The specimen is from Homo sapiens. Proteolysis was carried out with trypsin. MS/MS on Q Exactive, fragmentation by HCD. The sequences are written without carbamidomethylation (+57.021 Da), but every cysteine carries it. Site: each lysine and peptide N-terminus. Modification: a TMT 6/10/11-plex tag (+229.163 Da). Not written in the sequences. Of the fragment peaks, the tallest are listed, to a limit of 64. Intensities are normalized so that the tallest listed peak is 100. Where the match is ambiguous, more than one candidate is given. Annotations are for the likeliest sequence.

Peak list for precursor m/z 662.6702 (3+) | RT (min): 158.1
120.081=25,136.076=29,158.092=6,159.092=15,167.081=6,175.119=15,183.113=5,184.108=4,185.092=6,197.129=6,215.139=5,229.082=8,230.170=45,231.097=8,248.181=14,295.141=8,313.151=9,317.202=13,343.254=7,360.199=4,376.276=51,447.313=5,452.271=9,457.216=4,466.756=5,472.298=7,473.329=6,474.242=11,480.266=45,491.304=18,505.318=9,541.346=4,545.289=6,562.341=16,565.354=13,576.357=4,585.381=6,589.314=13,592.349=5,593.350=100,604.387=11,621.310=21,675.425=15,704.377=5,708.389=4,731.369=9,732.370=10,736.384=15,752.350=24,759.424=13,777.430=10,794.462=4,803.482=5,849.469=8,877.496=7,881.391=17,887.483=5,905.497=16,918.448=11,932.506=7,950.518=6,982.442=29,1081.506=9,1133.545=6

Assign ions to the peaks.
[(120.081, "imm F"), (136.076, "imm Y"), (158.092, "y1-17"), (167.081, "internal-PS-18"), (175.119, "y1"), (185.092, "internal-PS"), (230.170, "intact tag"), (231.097, "internal-TE"), (295.141, "internal-PSQ-18"), (313.151, "internal-PSQ"), (317.202, "b1"), (360.199, "y3"), (452.271, "a2"), (457.216, "y4-17"), (474.242, "y4"), (480.266, "b2"), (565.354, "a3"), (593.350, "b3"), (621.310, "y5"), (752.350, "y6"), (759.424, "b5-18"), (777.430, "b5"), (877.496, "a6"), (881.391, "y7"), (887.483, "b6-18"), (905.497, "b6"), (982.442, "y8"), (1081.506, "y9")]

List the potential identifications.
* SYLPSQVTEMFNQGR, confident